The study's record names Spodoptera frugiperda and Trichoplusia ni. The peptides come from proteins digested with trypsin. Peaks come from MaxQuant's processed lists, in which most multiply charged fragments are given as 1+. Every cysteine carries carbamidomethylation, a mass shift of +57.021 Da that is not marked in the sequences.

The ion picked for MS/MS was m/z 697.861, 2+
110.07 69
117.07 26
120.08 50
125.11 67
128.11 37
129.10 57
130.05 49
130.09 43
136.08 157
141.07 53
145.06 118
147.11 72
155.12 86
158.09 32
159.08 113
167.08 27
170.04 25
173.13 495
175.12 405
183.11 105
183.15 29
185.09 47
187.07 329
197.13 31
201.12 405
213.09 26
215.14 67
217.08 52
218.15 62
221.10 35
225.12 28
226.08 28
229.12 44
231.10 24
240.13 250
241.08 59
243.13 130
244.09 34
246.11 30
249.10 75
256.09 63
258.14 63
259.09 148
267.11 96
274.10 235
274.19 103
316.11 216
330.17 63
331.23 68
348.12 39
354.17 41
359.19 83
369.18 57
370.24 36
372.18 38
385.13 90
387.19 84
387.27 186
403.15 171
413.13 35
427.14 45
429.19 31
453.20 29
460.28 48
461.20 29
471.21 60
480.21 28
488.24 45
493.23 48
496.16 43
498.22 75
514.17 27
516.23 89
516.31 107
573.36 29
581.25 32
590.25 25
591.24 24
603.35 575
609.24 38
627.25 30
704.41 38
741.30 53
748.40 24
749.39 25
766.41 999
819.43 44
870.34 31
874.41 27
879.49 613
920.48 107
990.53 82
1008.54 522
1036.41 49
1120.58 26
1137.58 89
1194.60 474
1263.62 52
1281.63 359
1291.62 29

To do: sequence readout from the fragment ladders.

For the precursor at m/z 697.861 in charge state 2+, the neutral mass is 1393.707 Da.

y series, read from the C-terminus, starting from water plus a proton (19.018):
y1 175.12: +156.10 = R
y2 274.19: +99.07 = V
y3 387.27: +113.08 = L/I
y4 516.31: +129.04 = E
y5 603.35: +87.04 = S
y6 766.41: +163.06 = Y
y7 879.49: +113.08 = L/I
y8 1008.54: +129.05 = E
y9 1137.58: +129.04 = E
y10 1194.60: +57.02 = G
y11 1281.63: +87.03 = S
Step from the last y ion to MH+: 113.08 = L/I

Take a proton (1.007) as the start and read the b series from the N-terminus:
b2 201.12: +200.11 = a gap consistent with L/I + S, or T + V
b3 258.14: +57.02 = G
b4 387.19: +129.05 = E
b5 516.23: +129.04 = E

The peptide that matches is LSGEELYSELVR, with a calculated mass of 1393.709 Da. The ladders do not distinguish L from I.

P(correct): 0.99
Peak annotations: 175.12 is y(1) | 274.19 is y(2) | 387.27 is y(3) | 516.31 is y(4) | 603.35 is y(5) | 766.41 is y(6) | 879.49 is y(7) | 1008.54 is y(8) | 1137.58 is y(9) | 1194.60 is y(10) | 1281.63 is y(11) | 201.12 is b(2) | 258.14 is b(3) | 387.19 is b(4) | 516.23 is b(5) | 158.09 is y(1)-17 | 370.24 is y(3)-17 | 748.40 is y(6)-18 | 749.39 is y(6)-17 | 990.53 is y(8)-18 | 1263.62 is y(11)-18 | 183.11 is b(2)-18 | 240.13 is b(3)-18 | 369.18 is b(4)-18 | 498.22 is b(5)-18 | 173.13 is a(2) | 359.19 is a(4) | 488.24 is a(5) | 117.07 is SG-28 internal | 145.06 is SG internal | 159.08 is GE-28 internal | 187.07 is GE internal | 215.14 is EL-28 internal | 217.08 is SE internal | 225.12 is EL-18 internal | 231.10 is EE-28 internal | 241.08 is EE-18 internal | 243.13 is EL internal | 256.09 is SGE-18 internal | 259.09 is EE internal | 274.10 is SGE internal | 316.11 is GEE internal | 330.17 is SEL internal | 354.17 is EEL-18 internal | 372.18 is EEL internal | 403.15 is SGEE internal | 493.23 is ELYS internal | 136.08 is Imm-Y